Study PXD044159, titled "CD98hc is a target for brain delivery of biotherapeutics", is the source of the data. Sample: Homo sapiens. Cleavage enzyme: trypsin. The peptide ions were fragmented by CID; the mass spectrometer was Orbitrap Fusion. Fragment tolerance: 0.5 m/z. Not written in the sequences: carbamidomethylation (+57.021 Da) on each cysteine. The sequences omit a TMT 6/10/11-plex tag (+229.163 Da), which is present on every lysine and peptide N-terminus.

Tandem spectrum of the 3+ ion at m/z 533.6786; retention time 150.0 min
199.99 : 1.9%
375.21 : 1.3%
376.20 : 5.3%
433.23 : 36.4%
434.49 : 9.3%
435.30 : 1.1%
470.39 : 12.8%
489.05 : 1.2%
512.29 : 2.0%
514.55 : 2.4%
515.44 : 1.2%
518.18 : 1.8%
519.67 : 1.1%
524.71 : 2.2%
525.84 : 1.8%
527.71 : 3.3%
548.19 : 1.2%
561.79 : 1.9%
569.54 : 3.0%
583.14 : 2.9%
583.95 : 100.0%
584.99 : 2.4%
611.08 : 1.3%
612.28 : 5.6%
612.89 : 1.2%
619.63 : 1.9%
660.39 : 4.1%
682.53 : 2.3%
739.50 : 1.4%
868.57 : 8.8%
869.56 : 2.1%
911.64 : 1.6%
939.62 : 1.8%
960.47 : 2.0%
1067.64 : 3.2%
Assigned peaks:
376.20 y(1)
433.23 y(2)
434.49 b(6)^2
470.39 b(7)^2
527.71 prec-H2O^3
569.54 b(3)
583.95 b(9)^2
612.28 b(10)^2
660.39 y(4)
682.53 b(4)
739.50 b(5)
868.57 b(6)
869.56 b(6) M+1
939.62 b(7)
1067.64 b(8)
Best candidate: ILLLGEAQVGK
Assignment confidence: 99%
Formula: C68[13C]8H133N15[15N]2O19
Monoisotopic mass: 1598.0173 Da
Explained intensity: 85%
Backbone bonds with an ion: 8 of 10
Protein: Mitochondrial Rho GTPase 2 (RHOT2, Q8IXI1)
Taxon: Homo sapiens
Precursor neutral mass: 1598.014 Da